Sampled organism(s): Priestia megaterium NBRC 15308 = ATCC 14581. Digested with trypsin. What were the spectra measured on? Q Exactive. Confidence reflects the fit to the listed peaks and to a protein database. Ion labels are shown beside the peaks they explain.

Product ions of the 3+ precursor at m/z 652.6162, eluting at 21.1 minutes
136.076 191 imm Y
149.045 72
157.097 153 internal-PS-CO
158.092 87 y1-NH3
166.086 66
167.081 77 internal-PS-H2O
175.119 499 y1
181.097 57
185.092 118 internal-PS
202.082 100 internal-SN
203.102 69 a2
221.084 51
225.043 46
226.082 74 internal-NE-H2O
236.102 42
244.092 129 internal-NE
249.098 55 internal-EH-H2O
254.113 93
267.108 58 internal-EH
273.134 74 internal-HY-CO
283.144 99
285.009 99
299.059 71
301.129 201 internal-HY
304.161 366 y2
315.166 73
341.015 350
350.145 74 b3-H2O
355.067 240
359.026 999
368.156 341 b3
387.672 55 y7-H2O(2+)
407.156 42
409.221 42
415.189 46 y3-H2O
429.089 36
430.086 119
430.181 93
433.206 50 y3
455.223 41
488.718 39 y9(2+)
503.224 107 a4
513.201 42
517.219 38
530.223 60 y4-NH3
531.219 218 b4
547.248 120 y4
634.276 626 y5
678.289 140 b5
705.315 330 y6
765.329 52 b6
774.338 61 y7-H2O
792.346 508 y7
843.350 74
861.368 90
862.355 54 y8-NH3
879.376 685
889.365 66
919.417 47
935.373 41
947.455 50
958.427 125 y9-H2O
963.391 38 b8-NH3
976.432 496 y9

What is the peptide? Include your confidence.
TEHYFSNTPSSASNEER
Estimated confidence: 99%
Lower-ranked matches: none

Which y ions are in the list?
y1, y2, y3, y4, y5, y6, y7 and y9.

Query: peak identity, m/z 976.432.
Peak m/z 976.432 -> y9: the last 9 residues (PSSASNEER), charge 1+.

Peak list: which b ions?
b3, b4, b5 and b6.

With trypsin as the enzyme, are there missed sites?
Missed cleavages: none.